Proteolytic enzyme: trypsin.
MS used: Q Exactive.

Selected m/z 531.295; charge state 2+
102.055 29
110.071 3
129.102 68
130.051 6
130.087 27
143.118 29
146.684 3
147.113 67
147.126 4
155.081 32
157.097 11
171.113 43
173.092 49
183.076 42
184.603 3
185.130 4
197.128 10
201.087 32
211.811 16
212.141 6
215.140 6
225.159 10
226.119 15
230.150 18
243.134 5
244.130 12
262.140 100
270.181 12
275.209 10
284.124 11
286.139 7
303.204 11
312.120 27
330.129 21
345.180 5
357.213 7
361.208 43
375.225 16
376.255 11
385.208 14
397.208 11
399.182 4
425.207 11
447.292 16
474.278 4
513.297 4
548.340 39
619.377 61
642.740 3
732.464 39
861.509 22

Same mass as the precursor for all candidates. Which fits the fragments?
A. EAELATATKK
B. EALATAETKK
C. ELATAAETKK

A fits best. Matched b and y ions per candidate: 10 for A, 6 for B and 4 for C.

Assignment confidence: firm
Peak annotations: {"147.113": "y1", "275.209": "y2", "376.255": "y3", "447.292": "y4", "548.340": "y5", "619.377": "y6", "732.464": "y7", "861.509": "y8", "201.087": "b2", "330.129": "b3", "129.102": "y1-H2O", "130.087": "y1-NH3", "183.076": "b2-H2O", "312.120": "b3-H2O", "425.207": "b4-H2O", "102.055": "a1", "173.092": "a2", "185.130": "int. LA", "212.141": "int. TK-H2O", "215.140": "int. EL-CO", "226.119": "int. ATA-H2O", "230.150": "int. TK", "243.134": "int. EL", "244.130": "int. ATA", "345.180": "int. ATAT", "357.213": "int. LATA", "385.208": "int. AELA"}